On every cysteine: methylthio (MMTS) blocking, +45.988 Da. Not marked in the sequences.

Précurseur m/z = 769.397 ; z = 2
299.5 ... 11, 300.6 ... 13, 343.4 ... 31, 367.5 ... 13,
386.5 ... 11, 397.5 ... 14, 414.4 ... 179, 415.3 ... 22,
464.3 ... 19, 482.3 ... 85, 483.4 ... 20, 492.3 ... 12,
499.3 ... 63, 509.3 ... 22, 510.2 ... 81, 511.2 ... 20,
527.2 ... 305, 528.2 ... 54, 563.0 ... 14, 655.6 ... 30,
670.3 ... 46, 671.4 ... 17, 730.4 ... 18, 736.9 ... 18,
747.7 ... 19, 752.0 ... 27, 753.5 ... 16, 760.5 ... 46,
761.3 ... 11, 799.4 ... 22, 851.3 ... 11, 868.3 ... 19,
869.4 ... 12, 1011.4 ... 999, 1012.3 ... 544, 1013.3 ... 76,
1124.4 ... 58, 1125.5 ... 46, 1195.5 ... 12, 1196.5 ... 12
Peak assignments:
y6	670.3
y7 +E	799.4
y9 +PD	1011.4
y10 +L	1124.4
y12^2+ +NA	655.6
b4	414.4
b5 +L	527.2
b5-H2O	509.3
b5-NH3	510.2
a5	499.3
prec-H2O^2+	760.5
b4 isotope	415.3
b5-NH3 isotope	511.2
b5 isotope	528.2
y6 isotope	671.4
y9 isotope	1012.3
y10 isotope	1125.5
Putative IDs:
1. DLNALPDEPVQQAK - fairly confident
Taxon: Bemisia tabaci
Order taken from the database: D1-L2, N3-A4, P6-D7, P9-K14

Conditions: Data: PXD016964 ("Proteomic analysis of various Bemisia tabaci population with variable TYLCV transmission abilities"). This one is from Bemisia tabaci. Experimental condition: material: whole adult insects; medium: cotton seedlings. Protease: trypsin. The mass spectrometer used for acquisition was LTQ Orbitrap Velos. Fragment masses are of low resolution, good to about 0.5 m/z.